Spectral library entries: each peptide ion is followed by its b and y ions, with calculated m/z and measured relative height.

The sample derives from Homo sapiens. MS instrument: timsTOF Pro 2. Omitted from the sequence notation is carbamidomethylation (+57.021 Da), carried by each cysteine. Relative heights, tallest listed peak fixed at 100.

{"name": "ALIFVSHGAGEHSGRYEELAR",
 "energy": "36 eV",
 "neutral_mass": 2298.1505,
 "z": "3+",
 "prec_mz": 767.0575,
 "msms": [[298.213,53.0,"b3"],[445.281,43.4,"b4"],[488.283,16.9,"y4"],[540.775,90.4,"y9^2+"],[544.349,74.7,"b5"],[609.305,55.4,"y10^2+"],[610.315,45.8,"b12^2+"],[617.325,28.9,"y5"],[631.381,73.5,"b6"],[702.337,91.6,"y12^2+"],[760.392,30.1,"b15^2+"],[766.366,100.0,"y14^2+"],[768.440,12.0,"b7"],[825.462,50.6,"b8"],[834.896,32.5,"y15^2+"],[878.411,69.9,"y16^2+"],[896.499,30.1,"b9"],[927.946,32.5,"y17^2+"],[1001.480,63.9,"y18^2+"],[1058.022,32.5,"y19^2+"],[1114.564,34.9,"y20^2+"],[1217.602,25.3,"y10"]]}

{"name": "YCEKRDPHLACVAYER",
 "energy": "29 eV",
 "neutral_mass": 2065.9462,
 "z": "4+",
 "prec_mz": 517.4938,
 "msms": [[304.162,56.3,"y2"],[369.174,50.8,"b5^2+"],[453.144,37.3,"b3"],[467.225,23.8,"y3"],[475.213,61.9,"b7^2+"],[538.262,46.0,"y4"],[543.743,100.0,"b8^2+"],[581.239,21.4,"b4"],[600.285,16.7,"b9^2+"],[635.804,17.5,"b10^2+"],[637.330,18.2,"y5"],[715.819,10.3,"b11^2+"],[797.361,31.0,"y6"],[852.367,7.9,"b6"],[868.398,36.5,"y7"],[949.420,31.0,"b7"],[981.482,9.5,"y8"]]}

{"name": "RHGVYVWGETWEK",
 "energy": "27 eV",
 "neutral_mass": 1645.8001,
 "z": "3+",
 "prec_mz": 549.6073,
 "msms": [[294.167,11.5,"b2"],[307.164,28.1,"b5^2+"],[351.189,53.1,"b3"],[356.698,28.1,"b6^2+"],[449.738,100.0,"b7^2+"],[450.257,22.9,"b4"],[462.235,39.6,"y3"],[478.248,39.6,"b8^2+"],[563.282,10.4,"y4"],[613.320,79.2,"b5"],[648.817,52.1,"y10^2+"],[677.327,84.4,"y11^2+"],[692.325,63.5,"y5"],[712.389,57.3,"b6"],[749.346,40.6,"y6"],[935.426,53.1,"y7"],[1197.557,10.4,"y9"],[1296.626,10.4,"y10"]]}

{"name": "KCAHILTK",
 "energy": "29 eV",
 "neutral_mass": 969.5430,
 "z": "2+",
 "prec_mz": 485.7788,
 "msms": [[248.160,15.4,"y2"],[289.133,14.7,"b2"],[360.170,11.4,"b3"],[361.245,31.8,"y3"],[474.329,28.1,"y4"],[497.229,100.0,"b4"],[610.313,71.9,"b5"],[611.388,22.1,"y5"],[682.425,37.8,"y6"],[723.397,24.1,"b6"],[824.445,26.1,"b7"],[842.455,47.5,"y7"]]}

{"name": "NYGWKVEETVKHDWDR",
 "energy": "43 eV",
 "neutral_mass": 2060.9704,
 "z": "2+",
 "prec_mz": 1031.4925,
 "msms": [[335.135,81.4,"b3"],[476.225,44.3,"y3"],[521.214,74.3,"b4"],[591.252,100.0,"y4"],[728.311,40.0,"y5"],[748.378,38.6,"b6"],[856.406,35.7,"y6"],[1185.565,14.3,"y9"],[1206.579,47.1,"b10"],[1413.676,50.0,"y11"],[1471.733,44.3,"b12"],[1586.760,30.0,"b13"]]}

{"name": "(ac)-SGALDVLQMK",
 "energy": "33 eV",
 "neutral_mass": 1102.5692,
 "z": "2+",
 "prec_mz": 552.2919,
 "msms": [[187.071,39.0,"b2"],[258.108,23.2,"b3"],[278.153,43.4,"y2"],[371.193,13.2,"b4"],[406.212,36.8,"y3"],[486.219,11.0,"b5"],[519.296,100.0,"y4"],[585.288,4.4,"b6"],[618.364,56.2,"y5"],[733.391,47.4,"y6"],[846.475,33.8,"y7"],[917.512,4.8,"y8"],[974.534,23.7,"y9"]]}

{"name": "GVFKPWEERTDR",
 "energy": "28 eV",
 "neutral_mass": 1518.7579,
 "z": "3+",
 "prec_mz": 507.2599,
 "msms": [[290.146,17.7,"y2"],[304.166,6.8,"b3"],[338.672,12.0,"y5^2+"],[391.194,2.3,"y3"],[496.233,15.8,"y7^2+"],[544.760,100.0,"y8^2+"],[547.295,2.6,"y4"],[565.293,2.6,"b9^2+"],[608.807,32.1,"y9^2+"],[673.330,10.7,"b11^2+"],[676.337,12.0,"y5"],[682.341,19.4,"y10^2+"],[991.459,2.3,"y7"],[1088.512,6.2,"y8"]]}

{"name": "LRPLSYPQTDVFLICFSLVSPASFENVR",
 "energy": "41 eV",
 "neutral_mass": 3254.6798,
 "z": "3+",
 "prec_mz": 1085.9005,
 "msms": [[388.230,46.8,"y3"],[460.235,32.5,"y8^2+"],[503.751,14.3,"y9^2+"],[517.273,36.4,"y4"],[567.361,39.0,"b5"],[635.843,27.3,"b11^2+"],[664.341,93.5,"y5"],[709.377,88.3,"b12^2+"],[726.878,29.9,"y13^2+"],[730.425,33.8,"b6"],[751.373,13.0,"y6"],[765.919,27.3,"b13^2+"],[822.461,26.0,"b14^2+"],[902.477,32.5,"b15^2+"],[919.463,42.8,"y8"],[976.011,33.8,"b16^2+"],[993.511,66.2,"y17^2+"],[1006.495,70.1,"y9"],[1019.527,14.3,"b17^2+"],[1076.069,75.3,"b18^2+"],[1105.564,39.0,"y10"],[1125.603,41.6,"b19^2+"],[1169.119,29.9,"b20^2+"],[1218.648,75.3,"y11"],[1270.679,100.0,"b11"],[1296.680,72.7,"b23^2+"],[1305.680,32.5,"y12"],[1370.214,45.5,"b24^2+"],[1530.832,13.0,"b13"],[1541.291,62.4,"b27^2+"],[1612.779,14.3,"y14"],[1643.916,31.2,"b14"]]}